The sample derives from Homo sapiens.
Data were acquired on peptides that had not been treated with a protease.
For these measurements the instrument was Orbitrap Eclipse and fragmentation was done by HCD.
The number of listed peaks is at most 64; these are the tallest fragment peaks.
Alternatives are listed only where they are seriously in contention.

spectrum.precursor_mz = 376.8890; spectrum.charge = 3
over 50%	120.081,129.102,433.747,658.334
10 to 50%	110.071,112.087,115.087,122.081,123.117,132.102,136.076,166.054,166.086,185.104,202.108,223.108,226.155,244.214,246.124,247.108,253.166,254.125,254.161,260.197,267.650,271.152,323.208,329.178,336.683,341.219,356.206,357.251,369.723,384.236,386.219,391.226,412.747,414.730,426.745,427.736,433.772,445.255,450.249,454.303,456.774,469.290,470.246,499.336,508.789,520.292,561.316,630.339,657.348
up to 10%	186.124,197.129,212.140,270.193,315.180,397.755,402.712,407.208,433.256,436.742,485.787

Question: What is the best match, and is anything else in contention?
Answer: QYLRNPPKL - 99%

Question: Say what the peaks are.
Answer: 658.334: b5-NH3, 136.076: imm. Y, 329.178: b5-H2O(2+), 132.102: y1, 454.303: y4, 561.316: b4, 357.251: y3, 657.348: b5-H2O, 260.197: y2, 112.087: imm. R-NH3

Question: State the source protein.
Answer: SHC-transforming protein 1 (SHC1, P29353), residues 314 to 322.

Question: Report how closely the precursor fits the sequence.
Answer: Calculation gives m/z 376.8890, hence an error of 0.0 ppm.

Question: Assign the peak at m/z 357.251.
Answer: For m/z 357.251, the assignment is y3: the last 3 residues (PKL), charge 1+.